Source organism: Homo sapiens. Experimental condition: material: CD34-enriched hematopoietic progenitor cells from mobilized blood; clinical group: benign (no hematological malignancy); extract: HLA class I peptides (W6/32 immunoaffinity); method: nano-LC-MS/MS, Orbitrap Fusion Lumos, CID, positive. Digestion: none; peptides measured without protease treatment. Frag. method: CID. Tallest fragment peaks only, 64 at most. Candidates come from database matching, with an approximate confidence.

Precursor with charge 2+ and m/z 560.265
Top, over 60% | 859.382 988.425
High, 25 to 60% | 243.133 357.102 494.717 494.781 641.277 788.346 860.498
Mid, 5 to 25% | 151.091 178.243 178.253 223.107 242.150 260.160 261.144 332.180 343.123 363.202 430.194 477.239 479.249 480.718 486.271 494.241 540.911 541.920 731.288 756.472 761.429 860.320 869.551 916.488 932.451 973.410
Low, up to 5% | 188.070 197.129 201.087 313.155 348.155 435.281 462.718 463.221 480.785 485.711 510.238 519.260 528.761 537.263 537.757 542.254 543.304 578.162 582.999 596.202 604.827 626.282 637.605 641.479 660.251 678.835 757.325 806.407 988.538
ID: KYAMM[+15.9949]FAEL (confidence 90%) / KYAM[+15.9949]MFAEL (confidence 5%)
Modified residues: oxidation on M5; Explained intensity: 46%; Species: Homo sapiens; Neutral mass: 1118.515 Da; Stretches of unproven order: K1-A3
Fragment ions for the leading candidate: 988.43 [b8], 859.38 [b7], 494.72 [b8++], 243.13 [y2-H2O], 788.35 [b6], 641.28 [b5], 479.25 [y4], 973.41 [y8-H2O], 494.24 [b4], 261.14 [y2], 332.18 [y3], 430.19 [b7++], 363.20 [b3], 757.33 [y6], 201.09 [int AE], 626.28 [y5], 348.16 [int FAE], 485.71 [b8-H2O++]